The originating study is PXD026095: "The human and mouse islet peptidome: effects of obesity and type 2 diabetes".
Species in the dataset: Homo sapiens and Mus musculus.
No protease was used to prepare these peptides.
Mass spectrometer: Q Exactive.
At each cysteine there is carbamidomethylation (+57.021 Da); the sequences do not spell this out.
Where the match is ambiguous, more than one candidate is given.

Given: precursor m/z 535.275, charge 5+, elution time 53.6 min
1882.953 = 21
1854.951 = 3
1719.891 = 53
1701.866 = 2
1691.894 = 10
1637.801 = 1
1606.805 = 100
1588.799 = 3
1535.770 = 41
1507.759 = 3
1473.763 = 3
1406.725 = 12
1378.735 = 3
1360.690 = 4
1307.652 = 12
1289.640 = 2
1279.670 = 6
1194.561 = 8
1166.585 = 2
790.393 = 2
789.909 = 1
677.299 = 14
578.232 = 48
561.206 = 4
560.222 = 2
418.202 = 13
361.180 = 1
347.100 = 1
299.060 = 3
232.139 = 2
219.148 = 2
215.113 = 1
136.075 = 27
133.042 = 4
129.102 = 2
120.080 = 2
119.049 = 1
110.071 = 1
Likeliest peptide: FVKQHLCGSHLVEALYLVCGERG
Assignment confidence: 99%
Lower-ranked matches: nothing close
Calculated monoisotopic mass: 2671.3363 Da | Matched intensity: 94% | Bond coverage: 11 of 22 | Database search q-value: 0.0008 | Protein: Insulin-2 (Ins2, P01326) | Protein's organism: Mus musculus | Precursor neutral mass: 2671.339 Da | Stretches of unproven order: F1-L11, R22-G23
Fragment assignments: y2 232.139, y3 361.180, y4 418.202, y5 578.232, y6 677.299, b11 1307.652, b12 1406.725, b13 1535.770, b14 1606.805, b15 1719.891, b16 1882.953, y2-NH3 215.113, y5-H2O 560.222, y5-NH3 561.206, b11-H2O 1289.640, b14-H2O 1588.799, b15-H2O 1701.866, a2 219.148, a11 1279.670, a12 1378.735, a13 1507.759, a15 1691.894, a16 1854.951, internal CGE 347.100, imm(H) 110.071, imm(F) 120.080, imm(C(cam)) 133.042, imm(Y) 136.075